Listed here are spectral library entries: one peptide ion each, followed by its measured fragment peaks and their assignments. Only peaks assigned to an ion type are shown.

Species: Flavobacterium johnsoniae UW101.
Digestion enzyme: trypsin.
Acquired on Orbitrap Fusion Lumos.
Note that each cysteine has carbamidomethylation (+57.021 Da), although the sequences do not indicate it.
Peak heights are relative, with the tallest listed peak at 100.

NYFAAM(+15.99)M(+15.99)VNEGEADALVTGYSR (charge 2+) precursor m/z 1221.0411
mz: 175.1187, int: 17 "y1"
mz: 250.1186, int: 38 "a2"
mz: 262.1507, int: 21 "y2"
mz: 425.1834, int: 43 "b3"
mz: 482.2368, int: 38 "y4"
mz: 583.2844, int: 100 "y5"
mz: 682.3541, int: 35 "y6"
mz: 714.2866, int: 15 "b6"
mz: 795.4382, int: 25 "y7"
mz: 866.4743, int: 83 "y8"
mz: 981.4973, int: 34 "y9"
mz: 1052.5403, int: 42 "y10"
mz: 1238.6022, int: 82 "y12"
mz: 1350.6344, int: 20 "y13-NH3"
mz: 1367.6283, int: 24 "y13"
mz: 1481.6870, int: 73 "y14"
mz: 1580.7528, int: 37 "y15"
Confidence in the match: high